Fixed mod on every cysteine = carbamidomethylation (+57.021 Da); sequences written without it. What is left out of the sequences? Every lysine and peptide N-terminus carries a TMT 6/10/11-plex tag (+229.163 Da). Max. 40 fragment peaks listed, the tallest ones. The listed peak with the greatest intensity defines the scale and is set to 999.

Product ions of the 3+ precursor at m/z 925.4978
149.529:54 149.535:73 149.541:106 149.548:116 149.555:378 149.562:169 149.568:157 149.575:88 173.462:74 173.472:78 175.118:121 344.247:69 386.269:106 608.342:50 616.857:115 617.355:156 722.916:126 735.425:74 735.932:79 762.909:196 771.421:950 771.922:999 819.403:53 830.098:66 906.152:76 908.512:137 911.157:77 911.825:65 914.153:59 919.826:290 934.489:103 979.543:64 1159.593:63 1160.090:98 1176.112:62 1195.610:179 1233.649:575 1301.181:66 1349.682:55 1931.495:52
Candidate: RAPAPGEAPRPPN[Deamidated]TVTIPCHHIR, fairly confident
Elemental formula: C118[13C]4H197N38[15N]O33S | Bond coverage: 8 of 22 | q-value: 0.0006 | Precursor neutral mass: 2773.472 Da | Residues whose order the peaks leave open: P3-E7, P9-R10, P11-N13, T14-I17, P18-I22
Ion assignments: 175.118 = y1; 819.403 = y6; 1233.649 = y10; 1159.593 = y21++; 386.269 = b1; 908.512 = b7; 979.543 = b8; 616.857 = b10++; 771.421 = b13++; 608.342 = b10-NH3++; 762.909 = b13-NH3++; 919.826 = parent-NH3+++; 617.355 = b10++ M+1; 771.922 = b13++ M+1; 1160.090 = y21++ M+1

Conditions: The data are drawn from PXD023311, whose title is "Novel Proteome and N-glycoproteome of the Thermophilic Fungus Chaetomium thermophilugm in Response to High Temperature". Sample from Thermochaetoides thermophila. Proteins were cut into peptides with trypsin. MS/MS on Q Exactive Plus, fragmentation by HCD.